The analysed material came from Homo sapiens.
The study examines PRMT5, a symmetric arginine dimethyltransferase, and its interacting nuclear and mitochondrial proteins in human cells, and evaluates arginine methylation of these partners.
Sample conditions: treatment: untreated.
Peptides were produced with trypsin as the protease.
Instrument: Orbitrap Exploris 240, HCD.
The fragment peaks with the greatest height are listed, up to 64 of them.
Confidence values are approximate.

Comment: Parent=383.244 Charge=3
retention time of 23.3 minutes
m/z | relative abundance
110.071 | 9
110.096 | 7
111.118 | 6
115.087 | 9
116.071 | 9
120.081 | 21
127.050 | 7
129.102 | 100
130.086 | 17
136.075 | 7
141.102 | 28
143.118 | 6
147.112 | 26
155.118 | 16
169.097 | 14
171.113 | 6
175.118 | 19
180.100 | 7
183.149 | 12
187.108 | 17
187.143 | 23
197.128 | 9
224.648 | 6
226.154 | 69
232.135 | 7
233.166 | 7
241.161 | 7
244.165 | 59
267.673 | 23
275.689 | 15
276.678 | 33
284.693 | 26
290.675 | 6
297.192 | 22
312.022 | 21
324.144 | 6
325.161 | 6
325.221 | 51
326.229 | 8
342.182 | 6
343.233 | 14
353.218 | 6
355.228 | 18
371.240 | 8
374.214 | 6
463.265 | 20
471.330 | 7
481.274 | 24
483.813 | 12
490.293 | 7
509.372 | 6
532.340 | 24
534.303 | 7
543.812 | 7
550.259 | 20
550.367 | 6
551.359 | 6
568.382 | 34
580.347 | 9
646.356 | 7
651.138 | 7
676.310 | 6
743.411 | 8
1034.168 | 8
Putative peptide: [Delta:H(2)C(2)]-AAKPSVPKVPK - 75%
Peak labels: 147.112 is y1, 244.165 is y2, 343.233 is y3, 471.330 is y4, 568.382 is y5, 284.693 is y5^2, 169.097 is b2, 297.192 is b3, 481.274 is b5, 580.347 is b6, 290.675 is b6^2, 129.102 is y1-H2O, 130.086 is y1-NH3, 226.154 is y2-H2O, 325.221 is y3-H2O, 551.359 is y5-NH3, 463.265 is b5-H2O, 232.135 is b5-H2O^2, 141.102 is a2